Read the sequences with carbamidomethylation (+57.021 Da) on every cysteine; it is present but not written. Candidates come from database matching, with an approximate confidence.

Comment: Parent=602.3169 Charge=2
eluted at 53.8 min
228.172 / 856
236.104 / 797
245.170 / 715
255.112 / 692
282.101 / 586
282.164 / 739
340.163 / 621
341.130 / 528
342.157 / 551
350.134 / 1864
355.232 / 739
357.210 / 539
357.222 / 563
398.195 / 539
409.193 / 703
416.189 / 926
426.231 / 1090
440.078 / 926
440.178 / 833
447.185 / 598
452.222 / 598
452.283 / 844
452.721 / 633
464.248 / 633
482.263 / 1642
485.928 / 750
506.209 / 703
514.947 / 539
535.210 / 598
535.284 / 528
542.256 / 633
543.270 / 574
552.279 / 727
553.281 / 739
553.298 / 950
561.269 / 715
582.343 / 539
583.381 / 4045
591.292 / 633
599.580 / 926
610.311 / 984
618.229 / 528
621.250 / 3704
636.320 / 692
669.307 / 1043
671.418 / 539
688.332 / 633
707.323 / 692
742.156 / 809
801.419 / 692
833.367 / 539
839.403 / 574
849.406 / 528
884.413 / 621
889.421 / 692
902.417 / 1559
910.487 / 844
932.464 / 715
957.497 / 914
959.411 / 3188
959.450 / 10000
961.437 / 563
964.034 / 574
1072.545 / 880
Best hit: YADPSSPLAGLI (0.99)
Modifications: none; Calculated mass: 1202.6183 Da; Share of listed intensity explained: 42%; Source protein: Thiazole synthase (thiG, B8GWN0); Protein positions: 258-269; Species: Caulobacter vibrioides; Precursor neutral mass: 1202.619 Da; Peptide ends: one end was not made by the enzyme
Annotated peaks: b3+ 350.134, y4-H2O+ 355.232, b4+ 447.185, internal PLAGL 452.283, internal PSSPL 482.263, internal PSSPLA 553.298, y6+ 583.381, b6+ 621.250, b9-H2O+ 884.413, b9+ 902.417, b10+ 959.450, b11+ 1072.545

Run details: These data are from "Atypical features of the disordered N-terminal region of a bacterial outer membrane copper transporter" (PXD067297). Biological source: Caulobacter vibrioides NA1000. Experimental condition: strain: NA1000; medium: PYE. Digestion protease: trypsin. Mass spectrometer: timsTOF Pro.